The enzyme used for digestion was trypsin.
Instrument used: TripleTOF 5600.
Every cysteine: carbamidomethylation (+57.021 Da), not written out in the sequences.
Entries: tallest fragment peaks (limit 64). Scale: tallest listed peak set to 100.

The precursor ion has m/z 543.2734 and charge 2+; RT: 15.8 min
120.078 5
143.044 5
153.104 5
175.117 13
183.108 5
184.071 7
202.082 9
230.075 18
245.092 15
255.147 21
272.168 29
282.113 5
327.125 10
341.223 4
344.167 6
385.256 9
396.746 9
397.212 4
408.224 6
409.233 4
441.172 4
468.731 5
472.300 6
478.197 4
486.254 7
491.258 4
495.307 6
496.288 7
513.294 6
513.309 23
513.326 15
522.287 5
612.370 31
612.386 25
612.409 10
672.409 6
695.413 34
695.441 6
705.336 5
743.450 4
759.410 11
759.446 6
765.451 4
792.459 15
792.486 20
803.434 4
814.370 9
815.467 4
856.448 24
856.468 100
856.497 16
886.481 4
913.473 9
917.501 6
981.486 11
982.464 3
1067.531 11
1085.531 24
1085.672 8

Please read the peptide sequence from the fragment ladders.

The 2+ precursor ion, m/z 543.2734, has neutral mass 1084.532 Da.

y ions, from the C-terminus, starting at water plus a proton (19.018):
y1 175.117: +156.099 = R
y2 272.168: +97.051 = P
y3 385.256: +113.088 = L/I
y4 513.309: +128.053 = Q
y5 612.386: +99.077 = V
y6 759.410: +147.024 = M(+15.99)
y7 856.468: +97.058 = P
Difference between MH+ and the last y ion: 229.07 = a gap, perhaps D + N

The b-ion series, read from the N-terminus, with a start of 1.007 (one proton):
b2 230.075: +229.068 = a gap, perhaps D + N
b3 327.125: +97.050 = P
b? 814.370: +487.245 = unidentified residues
Final b -> MH+ less water: 253.16 = a gap, perhaps P + R

So far the sequence reads {229.068}PM[Oxidation]VQLPR, with masses in place of the unread parts. L is written for L/I.

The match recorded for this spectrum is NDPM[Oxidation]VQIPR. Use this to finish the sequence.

ND accounts for the 229.068 gap (calc. 229.070).
Calculated mass 1084.534 Da; observed 1084.532 Da.

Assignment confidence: firm
Peak annotations: 175.117: y1, 202.082: a2, 230.075: b2, 245.092: int. PM[Oxidation], 255.147: y2-NH3, 272.168: y2, 327.125: b3, 385.256: y3, 486.254: y8²⁺, 496.288: y4-NH3, 513.309: y4, 612.386: y5, 695.413: y6-CH4SO, 759.410: y6, 792.459: y7-CH4SO, 814.370: b7, 856.468: y7, 1085.531: prec